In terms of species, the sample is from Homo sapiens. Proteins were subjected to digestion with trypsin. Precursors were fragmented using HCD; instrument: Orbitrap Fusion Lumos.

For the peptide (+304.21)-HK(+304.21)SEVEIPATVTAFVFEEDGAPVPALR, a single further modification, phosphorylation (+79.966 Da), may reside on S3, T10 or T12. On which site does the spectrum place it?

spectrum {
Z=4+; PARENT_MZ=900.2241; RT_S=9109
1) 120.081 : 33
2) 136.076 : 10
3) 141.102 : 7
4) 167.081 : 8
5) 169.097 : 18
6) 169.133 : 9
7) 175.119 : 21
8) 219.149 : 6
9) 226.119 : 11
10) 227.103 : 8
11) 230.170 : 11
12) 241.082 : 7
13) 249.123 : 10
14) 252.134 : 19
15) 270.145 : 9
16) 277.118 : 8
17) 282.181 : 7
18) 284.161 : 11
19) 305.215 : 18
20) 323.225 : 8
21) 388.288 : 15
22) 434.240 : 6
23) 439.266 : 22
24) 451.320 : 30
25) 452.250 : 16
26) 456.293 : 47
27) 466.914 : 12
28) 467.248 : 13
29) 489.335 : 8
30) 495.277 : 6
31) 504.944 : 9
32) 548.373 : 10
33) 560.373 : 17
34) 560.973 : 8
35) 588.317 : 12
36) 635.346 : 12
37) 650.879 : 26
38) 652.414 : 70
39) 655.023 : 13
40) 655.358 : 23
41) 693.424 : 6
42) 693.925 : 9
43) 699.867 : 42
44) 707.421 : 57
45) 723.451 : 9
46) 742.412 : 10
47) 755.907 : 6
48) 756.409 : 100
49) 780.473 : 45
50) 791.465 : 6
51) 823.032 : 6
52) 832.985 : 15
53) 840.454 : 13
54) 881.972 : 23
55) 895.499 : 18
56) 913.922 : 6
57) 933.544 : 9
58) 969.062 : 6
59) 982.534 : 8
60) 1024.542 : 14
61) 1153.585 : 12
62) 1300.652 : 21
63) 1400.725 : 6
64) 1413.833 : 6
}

The modification lies on S3, hence (+304.21)-HK(+304.21)S(+79.97)EVEIPATVTAFVFEEDGAPVPALR. Localization to S3 is in line with b6++ at 699.867, b7++ at 756.409 and b9++ at 840.454; localization to T10 is not. The modification must be on S3, not on T12, to fit b6++ at 699.867, b7++ at 756.409 and b9++ at 840.454.

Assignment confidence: confident
Peak assignments: imm F 120.08 | PA-CO internal 141.10 | PA internal 169.10 | y1 175.12 | GAP internal 226.12 | FE-CO internal 249.12 | PAT-H2O internal 252.13 | PAT internal 270.15 | FE internal 277.12 | IPA internal 282.18 | cleaved tag 305.22 | y4-NH3 439.27 | y4 456.29 | b6+++ 466.91 | b6+++ isotope 467.25 | b5++ 635.35 | b6-H3PO4++ 650.88 | y6 652.41 | b6++ 699.87 | b7-H3PO4++ 707.42 | y7 723.45 | b7++ 756.41 | y8 780.47 | b9-H3PO4++ 791.47 | b9++ 840.45 | b10-H2O++ 881.97 | y9 895.50 | y10 1024.54 | y11 1153.59 | y12 1300.65 | b7-H3PO4 1413.83